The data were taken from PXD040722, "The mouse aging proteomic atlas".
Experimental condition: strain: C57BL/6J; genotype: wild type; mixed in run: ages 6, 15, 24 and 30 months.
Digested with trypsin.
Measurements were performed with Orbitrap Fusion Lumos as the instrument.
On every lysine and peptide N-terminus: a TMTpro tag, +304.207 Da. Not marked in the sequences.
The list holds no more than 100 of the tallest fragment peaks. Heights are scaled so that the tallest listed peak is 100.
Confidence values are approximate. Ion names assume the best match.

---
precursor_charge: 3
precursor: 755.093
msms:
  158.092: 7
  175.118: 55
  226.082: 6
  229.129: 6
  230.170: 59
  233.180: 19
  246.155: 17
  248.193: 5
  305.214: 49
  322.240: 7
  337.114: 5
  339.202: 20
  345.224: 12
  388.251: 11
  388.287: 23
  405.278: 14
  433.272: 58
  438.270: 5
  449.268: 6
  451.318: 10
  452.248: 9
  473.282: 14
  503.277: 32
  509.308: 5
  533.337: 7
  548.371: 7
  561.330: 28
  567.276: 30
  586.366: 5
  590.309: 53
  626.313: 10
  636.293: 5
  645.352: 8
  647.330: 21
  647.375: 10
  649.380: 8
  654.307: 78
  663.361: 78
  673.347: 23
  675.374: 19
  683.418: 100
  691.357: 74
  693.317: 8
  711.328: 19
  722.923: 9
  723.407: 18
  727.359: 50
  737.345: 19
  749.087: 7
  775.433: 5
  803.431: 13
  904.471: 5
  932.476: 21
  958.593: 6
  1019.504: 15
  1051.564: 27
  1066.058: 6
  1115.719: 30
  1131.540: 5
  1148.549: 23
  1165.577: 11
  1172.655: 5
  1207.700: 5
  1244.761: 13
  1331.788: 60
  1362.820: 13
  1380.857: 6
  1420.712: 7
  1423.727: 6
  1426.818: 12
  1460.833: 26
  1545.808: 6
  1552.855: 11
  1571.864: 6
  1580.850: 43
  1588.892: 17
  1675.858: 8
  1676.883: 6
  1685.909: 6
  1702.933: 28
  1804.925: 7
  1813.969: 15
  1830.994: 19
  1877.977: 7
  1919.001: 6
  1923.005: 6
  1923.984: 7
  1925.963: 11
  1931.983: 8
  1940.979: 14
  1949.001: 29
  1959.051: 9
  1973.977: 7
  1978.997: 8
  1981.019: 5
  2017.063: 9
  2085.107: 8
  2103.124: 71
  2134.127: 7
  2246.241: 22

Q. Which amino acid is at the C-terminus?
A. That is arginine (R).

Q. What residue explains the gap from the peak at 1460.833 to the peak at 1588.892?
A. The spacing of 128.059 matches glutamine (Q), whose residue mass is 128.059.

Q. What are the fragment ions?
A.
m/z 175.118: y1
m/z 246.155: y2
m/z 345.224: y3
m/z 473.282: y4
m/z 586.366: y5
m/z 683.418: y6
m/z 1115.719: y7
m/z 1244.761: y8
m/z 1331.788: y9
m/z 1460.833: y10
m/z 1588.892: y11
m/z 1702.933: y12
m/z 1830.994: y13
m/z 433.272: b1
m/z 561.330: b2
m/z 675.374: b3
m/z 803.431: b4
m/z 932.476: b5
m/z 1019.504: b6
m/z 1148.549: b7
m/z 1580.850: b8
m/z 158.092: y1-NH3
m/z 229.129: y2-NH3
m/z 1571.864: y11-NH3
m/z 1685.909: y12-NH3
m/z 1813.969: y13-NH3
m/z 405.278: a1
m/z 533.337: a2
m/z 647.375: a3
m/z 775.433: a4
m/z 1552.855: a8
m/z 749.087: parent-H2O³⁺
m/z 339.202: int(PLQ)
m/z 438.270: int(PLQV)
m/z 509.308: int(PLQVA)
m/z 649.380: int(SEK)
m/z 305.214: tag ion

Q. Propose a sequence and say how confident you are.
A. QQNQESEKPLQVAR 99%